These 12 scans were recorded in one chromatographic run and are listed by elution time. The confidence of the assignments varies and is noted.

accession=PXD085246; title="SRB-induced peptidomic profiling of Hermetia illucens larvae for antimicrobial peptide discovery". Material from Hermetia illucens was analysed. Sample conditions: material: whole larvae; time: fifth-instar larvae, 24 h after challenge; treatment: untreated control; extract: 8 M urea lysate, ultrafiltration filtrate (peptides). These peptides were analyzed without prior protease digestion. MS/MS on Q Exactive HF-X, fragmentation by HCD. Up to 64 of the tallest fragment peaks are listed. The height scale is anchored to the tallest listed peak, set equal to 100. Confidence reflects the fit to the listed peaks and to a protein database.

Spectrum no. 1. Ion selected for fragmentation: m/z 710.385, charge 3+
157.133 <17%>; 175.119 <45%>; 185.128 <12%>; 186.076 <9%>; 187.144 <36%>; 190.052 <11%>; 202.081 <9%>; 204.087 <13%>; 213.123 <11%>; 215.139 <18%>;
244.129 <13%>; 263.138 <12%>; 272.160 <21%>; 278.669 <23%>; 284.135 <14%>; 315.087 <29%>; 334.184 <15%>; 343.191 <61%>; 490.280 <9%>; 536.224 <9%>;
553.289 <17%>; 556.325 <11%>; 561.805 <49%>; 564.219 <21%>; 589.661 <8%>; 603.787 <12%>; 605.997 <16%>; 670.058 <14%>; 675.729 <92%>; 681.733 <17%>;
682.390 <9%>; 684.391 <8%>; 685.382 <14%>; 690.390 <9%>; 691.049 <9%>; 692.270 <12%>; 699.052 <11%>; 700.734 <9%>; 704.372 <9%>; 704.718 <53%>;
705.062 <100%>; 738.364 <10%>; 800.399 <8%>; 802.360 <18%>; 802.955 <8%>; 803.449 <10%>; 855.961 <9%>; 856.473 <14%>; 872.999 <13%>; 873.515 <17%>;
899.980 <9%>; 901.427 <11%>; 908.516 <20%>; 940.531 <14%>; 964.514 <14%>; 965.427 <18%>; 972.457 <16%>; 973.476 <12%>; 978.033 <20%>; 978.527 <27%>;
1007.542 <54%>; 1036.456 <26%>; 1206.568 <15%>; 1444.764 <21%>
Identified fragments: 175.12 y1 | 556.33 y4 | 278.67 y4++ | 685.38 y5 | 343.19 y5++ | 800.40 y6 | 561.81 y9++ | 606.00 y14+++ | 185.13 b2 | 1007.54 b8 | 1444.76 b12 | 334.18 y5-H2O++ | 553.29 y9-NH3++ | 157.13 a2 | 704.37 precursor-H2O+++ | 704.72 precursor-NH3+++
First choice: ALEWIRTHPPKDEPQRR
Posterior probability: 90%
Also possible: n/a
Cleavages seen: 7 of 16; Stretches of unproven order: A1-L2, W4-H8, P9-K11, P14-R16

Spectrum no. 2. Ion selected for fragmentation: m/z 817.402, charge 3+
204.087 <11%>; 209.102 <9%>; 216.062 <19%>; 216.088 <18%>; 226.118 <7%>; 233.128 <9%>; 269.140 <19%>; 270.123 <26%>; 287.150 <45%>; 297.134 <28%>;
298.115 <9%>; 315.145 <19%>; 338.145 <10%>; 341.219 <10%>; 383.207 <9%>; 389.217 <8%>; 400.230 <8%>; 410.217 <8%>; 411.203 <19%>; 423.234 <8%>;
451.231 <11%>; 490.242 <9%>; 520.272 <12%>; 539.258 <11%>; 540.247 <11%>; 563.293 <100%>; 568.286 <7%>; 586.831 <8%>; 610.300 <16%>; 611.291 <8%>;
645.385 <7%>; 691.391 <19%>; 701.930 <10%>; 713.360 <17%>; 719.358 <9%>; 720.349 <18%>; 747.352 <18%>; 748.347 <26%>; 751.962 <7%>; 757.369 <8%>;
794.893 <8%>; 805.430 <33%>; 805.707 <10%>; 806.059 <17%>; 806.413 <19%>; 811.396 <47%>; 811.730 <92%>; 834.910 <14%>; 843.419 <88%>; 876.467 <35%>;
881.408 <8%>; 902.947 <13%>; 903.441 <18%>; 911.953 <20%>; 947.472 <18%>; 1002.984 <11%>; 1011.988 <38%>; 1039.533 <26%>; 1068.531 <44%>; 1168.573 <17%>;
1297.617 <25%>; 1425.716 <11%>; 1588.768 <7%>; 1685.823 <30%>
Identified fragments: 563.29 y4 | 691.39 y5 | 805.43 y6 | 876.47 y7 | 1039.53 y8 | 520.27 y8++ | 1168.57 y9 | 1297.62 y10 | 1425.72 y11 | 713.36 y11++ | 1588.77 y12 | 794.89 y12++ | 1685.82 y13 | 843.42 y13++ | 911.95 y14++ | 947.47 y15++ | 1011.99 y16++ | 1068.53 y17++ | 315.15 b2 | 834.91 y13-NH3++ | 902.95 y14-H2O++ | 903.44 y14-NH3++ | 1002.98 y16-H2O++ | 297.13 b2-H2O | 298.12 b2-NH3 | 410.22 b3-H2O | 411.20 b3-NH3 | 539.26 b4-H2O | 540.25 b4-NH3 | 610.30 b5-H2O | 611.29 b5-NH3 | 747.35 b6-H2O | 748.35 b6-NH3 | 568.29 b9-H2O++ | 287.15 a2 | 400.23 a3 | 811.40 precursor-H2O+++ | 811.73 precursor-NH3+++ | 209.10 internal-AH | 226.12 internal-PQ | 338.15 internal-EAH | 389.22 internal-PYK | 451.23 internal-IEAH
First choice: QWIEAHPYKEEYANKPQRY
Posterior probability: 99%
Also possible: n/a
Cleavages seen: 14 of 18; Stretches of unproven order: Q1-W2, P16-Y19

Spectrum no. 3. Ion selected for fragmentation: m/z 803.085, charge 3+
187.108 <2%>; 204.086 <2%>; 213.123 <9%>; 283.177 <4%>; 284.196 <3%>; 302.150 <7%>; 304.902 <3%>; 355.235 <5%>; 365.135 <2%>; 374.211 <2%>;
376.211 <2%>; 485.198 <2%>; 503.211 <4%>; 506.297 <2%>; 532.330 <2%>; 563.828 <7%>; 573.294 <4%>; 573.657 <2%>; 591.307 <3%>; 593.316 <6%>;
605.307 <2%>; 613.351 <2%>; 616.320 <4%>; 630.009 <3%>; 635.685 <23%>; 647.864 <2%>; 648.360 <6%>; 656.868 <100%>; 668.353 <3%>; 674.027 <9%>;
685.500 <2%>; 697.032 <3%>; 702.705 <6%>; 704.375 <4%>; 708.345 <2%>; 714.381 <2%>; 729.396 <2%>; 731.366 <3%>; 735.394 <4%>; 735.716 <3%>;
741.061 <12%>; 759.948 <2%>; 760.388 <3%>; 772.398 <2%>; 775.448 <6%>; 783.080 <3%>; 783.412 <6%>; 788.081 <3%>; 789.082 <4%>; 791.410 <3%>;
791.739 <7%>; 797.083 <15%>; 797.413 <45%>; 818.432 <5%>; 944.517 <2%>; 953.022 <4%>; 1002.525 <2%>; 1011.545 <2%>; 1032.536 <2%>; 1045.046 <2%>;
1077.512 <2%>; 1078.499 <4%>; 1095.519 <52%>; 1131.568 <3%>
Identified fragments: 302.15 y2 | 731.37 y5 | 613.35 y9++ | 656.87 y10++ | 714.38 y11++ | 818.43 y13++ | 953.02 y15++ | 760.39 y19+++ | 503.21 b5 | 772.40 b7 | 1095.52 b10 | 647.86 y10-H2O++ | 648.36 y10-NH3++ | 944.52 y15-NH3++ | 1131.57 y19-NH3++ | 485.20 b5-H2O | 1077.51 b10-H2O | 1078.50 b10-NH3 | 1045.05 b18-NH3++ | 797.08 precursor-H2O+++ | 797.41 precursor-NH3+++
First choice: KGSDDIRAHDSPKIRSWRPW
Posterior probability: 90%
Also possible: n/a
Cleavages seen: 8 of 19; Stretches of unproven order: G2-D5, I6-R7, A8-H9, P12-R15, S16-R18, P19-W20

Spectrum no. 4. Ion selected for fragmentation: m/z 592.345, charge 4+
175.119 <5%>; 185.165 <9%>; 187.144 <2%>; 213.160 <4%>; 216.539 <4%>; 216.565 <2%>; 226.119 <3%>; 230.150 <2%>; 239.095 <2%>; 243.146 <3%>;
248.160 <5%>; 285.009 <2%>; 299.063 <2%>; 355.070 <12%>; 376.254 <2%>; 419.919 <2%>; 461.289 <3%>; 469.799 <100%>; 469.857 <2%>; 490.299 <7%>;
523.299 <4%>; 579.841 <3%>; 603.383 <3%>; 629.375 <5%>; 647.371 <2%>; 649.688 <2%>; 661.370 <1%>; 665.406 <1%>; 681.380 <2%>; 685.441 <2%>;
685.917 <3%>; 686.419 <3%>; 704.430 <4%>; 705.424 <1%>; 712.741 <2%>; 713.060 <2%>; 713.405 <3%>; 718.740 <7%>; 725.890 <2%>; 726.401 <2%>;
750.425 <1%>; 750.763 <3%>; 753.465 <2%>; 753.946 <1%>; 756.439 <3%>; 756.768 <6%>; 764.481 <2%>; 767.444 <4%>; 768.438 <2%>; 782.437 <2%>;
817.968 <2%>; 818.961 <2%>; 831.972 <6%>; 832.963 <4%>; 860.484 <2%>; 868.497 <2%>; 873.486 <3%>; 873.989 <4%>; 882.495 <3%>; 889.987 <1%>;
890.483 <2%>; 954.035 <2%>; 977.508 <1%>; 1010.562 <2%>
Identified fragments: 248.16 y2 | 376.25 y3 | 490.30 y4 | 603.38 y5 | 704.43 y6 | 718.74 y17+++ | 756.44 y18+++ | 213.16 b2 | 629.38 b10++ | 419.92 b10+++ | 685.92 b11++ | 767.44 b12++ | 831.97 b13++ | 882.50 b14++ | 230.15 y2-H2O | 686.42 y6-H2O | 873.49 b14-H2O++ | 873.99 b14-NH3++ | 185.17 a2 | 756.77 y18+++ M+1
First choice: VLLFKQRRTDLYETINKTK
Posterior probability: 99%
Also possible: n/a
Cleavages seen: 10 of 18; Stretches of unproven order: L3-D10, T18-K19

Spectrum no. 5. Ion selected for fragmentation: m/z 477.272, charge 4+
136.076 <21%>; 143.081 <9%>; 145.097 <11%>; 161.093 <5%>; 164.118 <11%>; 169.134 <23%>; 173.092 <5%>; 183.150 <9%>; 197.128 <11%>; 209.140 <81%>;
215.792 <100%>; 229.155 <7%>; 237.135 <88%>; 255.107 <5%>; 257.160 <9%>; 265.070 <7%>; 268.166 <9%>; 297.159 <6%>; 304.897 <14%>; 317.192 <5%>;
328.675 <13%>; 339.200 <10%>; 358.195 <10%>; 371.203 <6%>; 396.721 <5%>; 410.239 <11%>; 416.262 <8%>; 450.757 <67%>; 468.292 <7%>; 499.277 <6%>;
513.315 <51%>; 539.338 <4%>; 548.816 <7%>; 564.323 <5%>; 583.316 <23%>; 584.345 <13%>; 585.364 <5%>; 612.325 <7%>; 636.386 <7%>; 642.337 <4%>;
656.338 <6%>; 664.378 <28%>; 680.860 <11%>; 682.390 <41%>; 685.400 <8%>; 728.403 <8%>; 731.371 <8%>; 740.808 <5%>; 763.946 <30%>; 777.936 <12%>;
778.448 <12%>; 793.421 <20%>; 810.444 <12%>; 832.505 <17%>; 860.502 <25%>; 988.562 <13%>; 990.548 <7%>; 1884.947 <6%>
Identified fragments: 468.29 y4 | 583.32 y5 | 682.39 y6 | 810.44 y7 | 237.14 b2 | 450.76 b8++ | 499.28 b9++ | 548.82 b10++ | 197.13 y2-H2O | 664.38 y6-H2O | 793.42 y7-NH3 | 396.72 y7-H2O++ | 988.56 y9-H2O | 728.40 y13-H2O++ | 777.94 y14-H2O++ | 209.14 a2 | 371.20 internal-VDR
First choice: HVPVDRPVPVQVDRPVP
Posterior probability: 90%
Also possible: n/a
Cleavages seen: 7 of 16; Stretches of unproven order: H1-V2, P3-V8, R14-P17

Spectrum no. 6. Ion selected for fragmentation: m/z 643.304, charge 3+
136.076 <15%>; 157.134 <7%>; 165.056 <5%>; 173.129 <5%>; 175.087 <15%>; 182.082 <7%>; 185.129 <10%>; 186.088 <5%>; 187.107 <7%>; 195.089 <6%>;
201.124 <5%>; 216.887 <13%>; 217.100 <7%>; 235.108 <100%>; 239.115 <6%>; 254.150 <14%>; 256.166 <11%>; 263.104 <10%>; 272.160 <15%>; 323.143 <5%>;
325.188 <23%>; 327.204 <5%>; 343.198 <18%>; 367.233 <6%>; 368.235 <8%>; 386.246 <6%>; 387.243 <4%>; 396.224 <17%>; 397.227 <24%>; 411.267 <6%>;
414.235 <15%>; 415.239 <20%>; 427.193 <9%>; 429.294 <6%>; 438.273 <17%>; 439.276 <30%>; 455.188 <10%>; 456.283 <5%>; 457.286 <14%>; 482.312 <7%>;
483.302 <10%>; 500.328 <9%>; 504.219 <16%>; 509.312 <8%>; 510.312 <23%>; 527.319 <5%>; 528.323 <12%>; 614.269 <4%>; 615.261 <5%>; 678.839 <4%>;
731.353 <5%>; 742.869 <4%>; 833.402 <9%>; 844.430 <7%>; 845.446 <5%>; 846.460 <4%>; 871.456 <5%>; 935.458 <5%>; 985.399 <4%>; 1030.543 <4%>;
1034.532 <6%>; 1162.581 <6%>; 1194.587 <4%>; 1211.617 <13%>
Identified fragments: 182.08 y1 | 504.22 y4 | 731.35 y6 | 844.43 y7 | 1211.62 y11 | 833.40 y15++ | 263.10 b2 | 985.40 b9 | 1194.59 y11-NH3 | 235.11 a2 | 455.19 internal-SETH | 136.08 Imm-Y
First choice: DFSETHPNGVLVQHGQY
Posterior probability: 90%
Also possible: n/a
Cleavages seen: 7 of 16; Stretches of unproven order: D1-F2, S3-H6, P7-G9, V12-Q13, H14-Q16

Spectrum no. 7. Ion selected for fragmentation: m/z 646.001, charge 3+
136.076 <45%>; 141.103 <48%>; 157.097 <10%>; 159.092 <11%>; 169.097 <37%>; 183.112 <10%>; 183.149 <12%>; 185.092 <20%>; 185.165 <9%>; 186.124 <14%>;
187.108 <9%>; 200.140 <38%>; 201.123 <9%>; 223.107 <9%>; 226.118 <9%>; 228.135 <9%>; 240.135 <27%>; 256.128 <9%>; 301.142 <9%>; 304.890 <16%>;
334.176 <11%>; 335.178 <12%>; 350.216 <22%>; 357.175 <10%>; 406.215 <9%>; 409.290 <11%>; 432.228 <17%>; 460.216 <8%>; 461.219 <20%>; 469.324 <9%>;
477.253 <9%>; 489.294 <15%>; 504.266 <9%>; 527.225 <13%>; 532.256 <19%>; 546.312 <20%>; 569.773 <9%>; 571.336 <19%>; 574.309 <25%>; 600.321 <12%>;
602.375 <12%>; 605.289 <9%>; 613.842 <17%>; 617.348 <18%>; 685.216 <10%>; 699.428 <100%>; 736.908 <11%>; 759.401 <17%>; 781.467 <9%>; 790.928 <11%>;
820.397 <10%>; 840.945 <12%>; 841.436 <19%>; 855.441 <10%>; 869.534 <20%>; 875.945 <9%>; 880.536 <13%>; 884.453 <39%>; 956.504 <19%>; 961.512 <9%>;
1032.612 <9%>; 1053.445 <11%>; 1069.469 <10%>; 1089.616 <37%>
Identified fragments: 489.29 y3 | 602.38 y4 | 699.43 y5 | 350.22 y5++ | 869.53 y7 | 1089.62 y9 | 613.84 y10++ | 759.40 y13++ | 884.45 y15++ | 169.10 b2 | 256.13 b3 | 141.10 a2 | 228.14 a3 | 157.10 internal-PS-CO | 185.09 internal-PS | 334.18 internal-YGI | 136.08 Imm-Y | 159.09 Imm-W
First choice: APSYGYAHGYGIPIWRK
Posterior probability: 99%
Also possible: n/a
Cleavages seen: 9 of 16; Stretches of unproven order: A1-P2, G5-A7, G9-Y10, G11-I12, W15-K17

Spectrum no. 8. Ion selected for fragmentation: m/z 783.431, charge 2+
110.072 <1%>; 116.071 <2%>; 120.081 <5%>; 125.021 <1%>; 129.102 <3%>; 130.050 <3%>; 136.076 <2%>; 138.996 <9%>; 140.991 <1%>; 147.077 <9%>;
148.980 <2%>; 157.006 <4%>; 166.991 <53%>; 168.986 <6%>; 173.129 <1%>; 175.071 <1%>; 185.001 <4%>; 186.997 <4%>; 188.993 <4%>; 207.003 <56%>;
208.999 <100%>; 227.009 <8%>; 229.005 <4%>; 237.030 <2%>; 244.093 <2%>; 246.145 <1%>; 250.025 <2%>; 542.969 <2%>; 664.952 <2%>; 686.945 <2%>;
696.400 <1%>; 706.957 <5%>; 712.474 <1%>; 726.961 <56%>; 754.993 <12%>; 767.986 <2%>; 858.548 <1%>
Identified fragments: 147.08 y1 | 246.15 y2 | 858.55 y8 | 696.40 y13++ | 175.07 b2 | 130.05 y1-NH3 | 244.09 b3-H2O | 120.08 Imm-F
First choice: SSSFDALKKSLVGVQ
Posterior probability: 90%
Also possible: n/a
Cleavages seen: 4 of 14; Stretches of unproven order: S3-L7, K8-G13

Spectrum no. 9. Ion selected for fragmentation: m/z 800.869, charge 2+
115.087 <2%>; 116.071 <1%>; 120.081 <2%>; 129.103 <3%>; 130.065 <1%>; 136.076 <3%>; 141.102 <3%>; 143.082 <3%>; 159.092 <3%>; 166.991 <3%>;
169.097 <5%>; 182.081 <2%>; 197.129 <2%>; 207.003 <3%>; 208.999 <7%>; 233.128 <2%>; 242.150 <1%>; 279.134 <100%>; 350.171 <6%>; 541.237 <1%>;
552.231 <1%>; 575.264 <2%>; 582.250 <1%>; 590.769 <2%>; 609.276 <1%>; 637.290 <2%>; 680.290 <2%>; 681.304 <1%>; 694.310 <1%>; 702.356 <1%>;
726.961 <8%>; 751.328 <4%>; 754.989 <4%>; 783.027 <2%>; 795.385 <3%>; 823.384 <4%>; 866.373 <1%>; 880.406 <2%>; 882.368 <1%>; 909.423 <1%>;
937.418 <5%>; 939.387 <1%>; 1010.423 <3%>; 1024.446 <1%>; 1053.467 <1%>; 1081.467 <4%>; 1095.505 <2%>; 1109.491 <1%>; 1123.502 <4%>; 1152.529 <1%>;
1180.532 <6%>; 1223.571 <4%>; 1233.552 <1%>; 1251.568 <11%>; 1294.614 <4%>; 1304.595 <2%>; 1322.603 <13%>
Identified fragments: 182.08 y1 | 279.13 y2 | 350.17 y3 | 143.08 b2 | 242.15 b3 | 823.38 b9 | 880.41 b10 | 1123.50 b12 | 1180.53 b13 | 590.77 b13++ | 1251.57 b14 | 1322.60 b15 | 1233.55 b14-H2O | 1304.60 b15-H2O | 115.09 a2 | 795.39 a9 | 1095.51 a12 | 1152.53 a13 | 1223.57 a14 | 1294.61 a15 | 141.10 internal-AP-CO | 169.10 internal-AP | 136.08 Imm-Y | 159.09 Imm-W
First choice: AAVGSWGGHGGWGAAPY
Posterior probability: 99%
Also possible: n/a
Cleavages seen: 9 of 16; Stretches of unproven order: G4-H9, G11-W12

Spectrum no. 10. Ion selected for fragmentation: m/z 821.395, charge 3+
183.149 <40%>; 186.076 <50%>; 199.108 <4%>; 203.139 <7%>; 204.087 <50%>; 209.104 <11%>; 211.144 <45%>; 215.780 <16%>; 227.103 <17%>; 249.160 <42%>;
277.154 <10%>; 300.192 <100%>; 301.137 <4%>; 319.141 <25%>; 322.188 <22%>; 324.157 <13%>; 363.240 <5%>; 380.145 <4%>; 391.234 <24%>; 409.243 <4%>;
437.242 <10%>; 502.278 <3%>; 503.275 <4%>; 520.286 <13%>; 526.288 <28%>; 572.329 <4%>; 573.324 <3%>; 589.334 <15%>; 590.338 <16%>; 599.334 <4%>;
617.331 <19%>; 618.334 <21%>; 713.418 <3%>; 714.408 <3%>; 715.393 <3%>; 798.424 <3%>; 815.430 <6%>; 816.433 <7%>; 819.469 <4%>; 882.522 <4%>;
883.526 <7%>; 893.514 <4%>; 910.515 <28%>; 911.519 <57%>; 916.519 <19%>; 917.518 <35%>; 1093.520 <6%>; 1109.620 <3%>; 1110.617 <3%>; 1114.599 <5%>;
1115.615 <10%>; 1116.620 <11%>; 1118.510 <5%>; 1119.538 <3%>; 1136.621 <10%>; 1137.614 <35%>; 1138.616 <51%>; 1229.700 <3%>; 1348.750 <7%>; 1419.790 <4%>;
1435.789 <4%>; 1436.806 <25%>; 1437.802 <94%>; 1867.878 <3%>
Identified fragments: 319.14 y2 | 1118.51 y10 | 1093.52 y18++ | 277.15 b2 | 249.16 a2
First choice: YIYDTYIFHKSEADVNAIHY
Posterior probability: 60%
Also possible: n/a

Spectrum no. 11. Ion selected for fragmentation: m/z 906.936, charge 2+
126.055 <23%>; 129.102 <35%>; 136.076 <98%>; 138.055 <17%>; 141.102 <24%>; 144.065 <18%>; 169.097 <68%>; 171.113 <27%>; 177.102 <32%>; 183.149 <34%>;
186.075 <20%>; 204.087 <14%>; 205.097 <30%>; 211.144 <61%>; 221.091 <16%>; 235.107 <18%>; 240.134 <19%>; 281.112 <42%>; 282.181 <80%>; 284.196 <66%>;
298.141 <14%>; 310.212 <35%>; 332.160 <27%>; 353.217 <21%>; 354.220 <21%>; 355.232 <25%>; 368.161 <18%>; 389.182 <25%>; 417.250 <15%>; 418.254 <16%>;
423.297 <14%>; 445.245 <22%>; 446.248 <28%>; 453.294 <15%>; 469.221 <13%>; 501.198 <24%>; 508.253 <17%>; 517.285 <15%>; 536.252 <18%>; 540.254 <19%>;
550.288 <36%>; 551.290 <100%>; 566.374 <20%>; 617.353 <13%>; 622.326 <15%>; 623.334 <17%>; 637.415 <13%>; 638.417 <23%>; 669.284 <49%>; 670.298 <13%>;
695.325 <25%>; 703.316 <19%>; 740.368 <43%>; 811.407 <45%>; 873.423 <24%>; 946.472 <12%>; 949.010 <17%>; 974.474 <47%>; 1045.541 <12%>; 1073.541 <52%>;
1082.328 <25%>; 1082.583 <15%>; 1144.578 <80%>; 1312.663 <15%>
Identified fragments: 281.11 y2 | 501.20 y4 | 669.28 y6 | 740.37 b7 | 811.41 b8 | 974.47 b9 | 1073.54 b10 | 1144.58 b11 | 1312.66 b13 | 946.47 a9 | 1045.54 a10 | 240.13 internal-APA | 282.18 internal-ALP | 332.16 internal-PAY | 368.16 internal-YGF | 389.18 internal-PAYG | 445.25 internal-ALPY | 469.22 internal-PYHA | 536.25 internal-PAYGF | 540.25 internal-PYHAA | 703.32 internal-PYHAAY | 136.08 Imm-Y
First choice: SALPYHAAYVAPAYGFD
Posterior probability: 90%
Also possible: n/a
Cleavages seen: 7 of 16; Stretches of unproven order: S1-A7, P12-A13, Y14-G15, F16-D17

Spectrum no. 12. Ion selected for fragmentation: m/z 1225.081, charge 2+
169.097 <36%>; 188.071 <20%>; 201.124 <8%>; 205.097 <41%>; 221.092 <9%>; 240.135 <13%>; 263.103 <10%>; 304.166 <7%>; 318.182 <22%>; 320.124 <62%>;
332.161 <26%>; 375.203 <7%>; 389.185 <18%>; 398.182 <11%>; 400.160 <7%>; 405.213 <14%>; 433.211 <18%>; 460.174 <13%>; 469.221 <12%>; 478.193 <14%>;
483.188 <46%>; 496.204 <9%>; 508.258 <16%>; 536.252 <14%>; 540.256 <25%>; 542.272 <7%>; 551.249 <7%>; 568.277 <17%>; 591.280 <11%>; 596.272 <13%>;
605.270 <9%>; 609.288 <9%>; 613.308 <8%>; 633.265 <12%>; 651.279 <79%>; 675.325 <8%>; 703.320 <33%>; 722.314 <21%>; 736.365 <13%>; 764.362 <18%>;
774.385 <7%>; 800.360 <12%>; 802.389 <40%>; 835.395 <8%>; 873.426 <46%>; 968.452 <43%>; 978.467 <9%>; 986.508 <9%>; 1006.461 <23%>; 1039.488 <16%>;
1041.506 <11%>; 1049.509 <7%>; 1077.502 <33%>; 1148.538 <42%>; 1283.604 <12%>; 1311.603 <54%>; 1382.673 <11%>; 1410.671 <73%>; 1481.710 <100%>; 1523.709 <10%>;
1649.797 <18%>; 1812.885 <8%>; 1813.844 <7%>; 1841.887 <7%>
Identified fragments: 205.10 y1 | 318.18 y2 | 433.21 y3 | 800.36 y6 | 968.45 y8 | 1039.49 y9 | 496.20 b5 | 609.29 b6 | 1006.46 b9 | 1077.50 b10 | 1148.54 b11 | 1311.60 b12 | 1410.67 b13 | 1481.71 b14 | 1649.80 b16 | 1283.60 y11-H2O | 320.12 b3-H2O | 478.19 b5-H2O | 591.28 b6-H2O | 978.47 a9 | 1049.51 a10 | 1382.67 a13 | 169.10 internal-AP | 221.09 internal-YG | 240.14 internal-APA | 263.10 internal-FD | 332.16 internal-PAY | 389.19 internal-PAYG | 398.18 internal-PYH | 405.21 internal-AAYV | 469.22 internal-PYHA | 483.19 internal-YGFD | 536.25 internal-PAYGF | 540.26 internal-PYHAA | 651.28 internal-PAYGFD | 703.32 internal-PYHAAY
First choice: SSYSALPYHAAYVAPAYGFDLW
Posterior probability: 99%
Also possible: n/a
Cleavages seen: 12 of 21; Stretches of unproven order: S1-A5, P7-H9, P15-A16, Y17-F19